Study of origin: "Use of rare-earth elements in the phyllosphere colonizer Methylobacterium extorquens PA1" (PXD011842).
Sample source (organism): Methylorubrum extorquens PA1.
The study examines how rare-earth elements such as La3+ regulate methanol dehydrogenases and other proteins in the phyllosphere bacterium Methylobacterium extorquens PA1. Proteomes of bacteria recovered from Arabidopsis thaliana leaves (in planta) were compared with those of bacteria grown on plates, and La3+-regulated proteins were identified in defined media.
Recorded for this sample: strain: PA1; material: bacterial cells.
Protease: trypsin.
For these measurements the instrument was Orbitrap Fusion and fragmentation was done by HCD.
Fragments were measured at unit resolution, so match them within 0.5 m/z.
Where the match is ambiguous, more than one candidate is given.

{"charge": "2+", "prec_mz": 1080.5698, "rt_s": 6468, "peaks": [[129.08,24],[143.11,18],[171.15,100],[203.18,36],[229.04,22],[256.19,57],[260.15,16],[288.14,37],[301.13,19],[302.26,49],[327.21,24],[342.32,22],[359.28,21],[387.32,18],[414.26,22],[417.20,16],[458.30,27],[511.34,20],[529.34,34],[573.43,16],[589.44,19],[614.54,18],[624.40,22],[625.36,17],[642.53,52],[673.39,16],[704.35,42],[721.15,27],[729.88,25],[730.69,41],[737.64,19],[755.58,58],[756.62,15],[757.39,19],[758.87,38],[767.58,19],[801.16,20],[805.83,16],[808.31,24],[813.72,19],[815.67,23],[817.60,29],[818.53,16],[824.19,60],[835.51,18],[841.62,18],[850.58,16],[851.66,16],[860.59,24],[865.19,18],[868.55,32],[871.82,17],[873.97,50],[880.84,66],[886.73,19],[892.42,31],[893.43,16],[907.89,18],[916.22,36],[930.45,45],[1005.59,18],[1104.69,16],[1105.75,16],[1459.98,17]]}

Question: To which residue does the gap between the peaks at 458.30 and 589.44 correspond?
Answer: Taking the difference yields 131.14, in agreement with methionine (M), residue mass 131.04.

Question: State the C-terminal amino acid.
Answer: Leucine or isoleucine, written L/I.

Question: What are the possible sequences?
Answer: IDGQDLLIMKESDIMGVVAL
Estimated probability: 99%

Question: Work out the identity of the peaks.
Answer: 203.18 -> y2 | 229.04 -> b2 | 302.26 -> y3 | 414.26 -> b4 | 458.30 -> y5 | 511.34 -> b5-H2O | 529.34 -> b5 | 589.44 -> y6 | 614.54 -> a6 | 624.40 -> b6-H2O | 642.53 -> b6 | 737.64 -> b7-H2O | 755.58 -> b7 | 756.62 -> b7 isotope | 817.60 -> y8 | 818.53 -> y8 isotope | 850.58 -> b8-H2O | 851.66 -> b8-NH3 | 868.55 -> b8 | 873.97 -> y16++ | 880.84 -> b16++

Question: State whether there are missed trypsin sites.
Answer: The sequence shows 1: after K10.

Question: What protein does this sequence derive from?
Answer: Co-chaperonin GroES (groS, A0A2N9AI53), residues 98 to 117 (not unique: other genes encoding it, 1).

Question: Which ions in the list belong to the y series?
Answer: y2, y3, y5, y6, y8 and y16.